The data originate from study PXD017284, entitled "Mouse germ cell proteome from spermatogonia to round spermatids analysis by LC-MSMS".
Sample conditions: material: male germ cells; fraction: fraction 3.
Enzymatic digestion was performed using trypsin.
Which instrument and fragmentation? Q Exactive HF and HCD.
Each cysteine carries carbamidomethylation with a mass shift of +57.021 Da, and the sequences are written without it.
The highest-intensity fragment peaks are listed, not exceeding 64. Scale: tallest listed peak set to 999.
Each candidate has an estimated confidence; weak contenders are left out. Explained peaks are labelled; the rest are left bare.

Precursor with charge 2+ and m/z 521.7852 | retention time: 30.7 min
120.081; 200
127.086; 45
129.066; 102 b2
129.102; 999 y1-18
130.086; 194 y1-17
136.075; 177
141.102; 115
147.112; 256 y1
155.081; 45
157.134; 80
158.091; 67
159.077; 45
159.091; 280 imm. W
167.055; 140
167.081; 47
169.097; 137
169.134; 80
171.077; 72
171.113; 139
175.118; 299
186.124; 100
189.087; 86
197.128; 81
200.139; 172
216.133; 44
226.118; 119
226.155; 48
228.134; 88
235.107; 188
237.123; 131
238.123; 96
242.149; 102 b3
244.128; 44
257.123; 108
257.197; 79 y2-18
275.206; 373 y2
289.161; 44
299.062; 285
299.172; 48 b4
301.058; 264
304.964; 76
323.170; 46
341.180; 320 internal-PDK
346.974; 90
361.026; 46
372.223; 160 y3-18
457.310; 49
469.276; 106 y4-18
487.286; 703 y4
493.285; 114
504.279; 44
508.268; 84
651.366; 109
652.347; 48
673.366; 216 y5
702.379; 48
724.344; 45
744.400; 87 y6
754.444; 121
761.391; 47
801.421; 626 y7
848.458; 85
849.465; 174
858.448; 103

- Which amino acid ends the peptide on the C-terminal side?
  Lysine, written K.

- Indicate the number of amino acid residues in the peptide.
  10 residues long.

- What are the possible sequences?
  GAIGAWPDKK - 99%